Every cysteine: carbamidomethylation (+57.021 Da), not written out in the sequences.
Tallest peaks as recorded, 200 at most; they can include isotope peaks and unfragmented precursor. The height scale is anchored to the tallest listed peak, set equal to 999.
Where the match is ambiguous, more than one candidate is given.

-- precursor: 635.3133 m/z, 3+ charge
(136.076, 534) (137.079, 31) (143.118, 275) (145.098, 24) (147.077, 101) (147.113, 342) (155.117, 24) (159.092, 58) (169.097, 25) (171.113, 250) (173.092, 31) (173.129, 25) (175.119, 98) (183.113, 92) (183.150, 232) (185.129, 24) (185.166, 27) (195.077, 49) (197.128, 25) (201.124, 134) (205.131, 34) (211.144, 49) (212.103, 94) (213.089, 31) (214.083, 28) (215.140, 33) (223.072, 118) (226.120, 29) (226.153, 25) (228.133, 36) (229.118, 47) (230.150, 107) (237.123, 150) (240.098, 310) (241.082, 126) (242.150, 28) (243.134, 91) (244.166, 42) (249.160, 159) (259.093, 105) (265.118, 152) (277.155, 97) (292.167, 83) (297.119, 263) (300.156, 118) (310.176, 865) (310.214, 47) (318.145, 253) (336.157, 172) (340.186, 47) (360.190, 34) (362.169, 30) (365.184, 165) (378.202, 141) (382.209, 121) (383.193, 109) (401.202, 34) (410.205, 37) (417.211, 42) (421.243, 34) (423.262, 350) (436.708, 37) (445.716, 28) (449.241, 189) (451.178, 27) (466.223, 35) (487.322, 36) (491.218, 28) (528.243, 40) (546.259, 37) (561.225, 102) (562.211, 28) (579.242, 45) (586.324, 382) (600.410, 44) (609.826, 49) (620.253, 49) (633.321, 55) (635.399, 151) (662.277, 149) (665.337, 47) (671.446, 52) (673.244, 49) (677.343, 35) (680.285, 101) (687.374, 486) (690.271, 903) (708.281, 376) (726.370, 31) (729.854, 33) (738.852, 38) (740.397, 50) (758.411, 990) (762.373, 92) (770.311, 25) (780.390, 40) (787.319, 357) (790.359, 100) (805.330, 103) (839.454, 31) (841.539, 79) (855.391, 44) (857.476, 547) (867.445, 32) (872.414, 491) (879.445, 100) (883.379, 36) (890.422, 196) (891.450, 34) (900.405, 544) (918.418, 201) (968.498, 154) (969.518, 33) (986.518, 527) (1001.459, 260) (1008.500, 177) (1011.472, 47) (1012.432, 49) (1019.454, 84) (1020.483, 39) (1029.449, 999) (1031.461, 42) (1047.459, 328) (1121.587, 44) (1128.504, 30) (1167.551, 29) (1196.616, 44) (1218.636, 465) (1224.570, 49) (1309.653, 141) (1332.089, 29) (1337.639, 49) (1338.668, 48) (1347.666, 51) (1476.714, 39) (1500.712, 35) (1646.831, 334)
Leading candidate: EQGLEEPIEVATYLYK + a sodium ion in place of a proton (+21.982 Da) (site open) (0.90)
From protein: Pyruvate decarboxylase (BJF96_g10023, A0A2J8D0J1)
Organism: Verticillium dahliae
Peak identities: 1029.449 b9-H2O; 758.411 y6; 310.176 y2; 857.476 y7; 136.076 imm Y; 687.374 y5; 1218.636 y10; 586.324 y4; 423.262 y3; 147.113 y1; 1646.831 y14; 1047.459 b9; 240.098 b2-H2O; 143.118 int. GL-CO; 297.119 b3-H2O; 318.145 int. ATY-H2O; 171.113 int. GL; 183.150 int. PI-CO; 449.241 int. ATYL; 1008.500 y8; 336.157 int. ATY; 249.160 int. YL-CO; 265.118 int. IE[+21.9819]; 237.123 int. IE[+21.9819]-CO; 378.202 int. TYL; 241.082 b2-NH3; 300.156 int. GLE; 259.093 int. EE; 147.077 y2-NH3^2+; 879.445 y15-NH3^2+; 277.155 int. YL; 243.134 int. LE; 292.167 y2-H2O; 633.321 int. PIE[+21.9819]VAT; 1347.666 y11; 740.397 y6-H2O; 609.826 y10^2+; 211.144 int. PI; 665.337 y11-H2O^2+; 340.186 int. EPI; 1121.587 y9; 1476.714 y12; 410.205 b4-H2O; 360.190 int. TYL-H2O; 215.140 int. LE-CO; 729.854 y12-H2O^2+; 173.092 int. AT; 137.079 imm Y isotope; 362.169 int. PIE[+21.9819]; 145.098 int. AT-CO

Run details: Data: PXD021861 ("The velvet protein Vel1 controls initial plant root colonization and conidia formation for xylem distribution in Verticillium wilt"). The biological material was derived from Verticillium dahliae JR2. Sample details: strain: JR2; material: mycelium; medium: potato dextrose medium; time: 72 h growth; extract: GFP-Trap affinity pull-down. Proteolytic enzyme: trypsin. For these measurements the instrument was Q Exactive HF. Fragments with a clear isotope pattern were recalculated as singly charged ions.